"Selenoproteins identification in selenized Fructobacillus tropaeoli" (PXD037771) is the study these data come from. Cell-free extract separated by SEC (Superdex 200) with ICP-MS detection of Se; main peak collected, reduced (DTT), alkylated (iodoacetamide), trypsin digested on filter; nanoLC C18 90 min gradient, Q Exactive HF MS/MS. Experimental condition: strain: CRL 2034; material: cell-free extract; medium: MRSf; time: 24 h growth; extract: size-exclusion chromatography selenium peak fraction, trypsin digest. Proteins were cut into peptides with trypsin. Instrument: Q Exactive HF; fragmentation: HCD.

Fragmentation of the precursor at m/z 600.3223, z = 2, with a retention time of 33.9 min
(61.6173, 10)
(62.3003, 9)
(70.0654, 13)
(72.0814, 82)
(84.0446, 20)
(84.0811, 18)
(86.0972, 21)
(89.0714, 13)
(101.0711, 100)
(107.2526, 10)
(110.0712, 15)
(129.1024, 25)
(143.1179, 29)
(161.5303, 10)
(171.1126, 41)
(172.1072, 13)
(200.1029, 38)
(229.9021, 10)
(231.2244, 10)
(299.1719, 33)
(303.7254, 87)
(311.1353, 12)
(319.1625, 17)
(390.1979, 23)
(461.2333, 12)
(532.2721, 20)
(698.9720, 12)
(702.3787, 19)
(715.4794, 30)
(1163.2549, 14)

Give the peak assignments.
101.0711 Q immonium, 72.0814 V immonium, 171.1126 b2, 200.1029 internal AAG, 299.1719 b3, 143.1179 a2, 129.1024 y1-H2O, 390.1979 y4, 86.0972 L/I immonium, 532.2721 y6, 84.0446 Q-NH3 immonium, 702.3787 y8, 84.0811 K-NH3 immonium, 319.1625 y3, 461.2333 y5

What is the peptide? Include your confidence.
VAQAQGLAAAGDK, near certain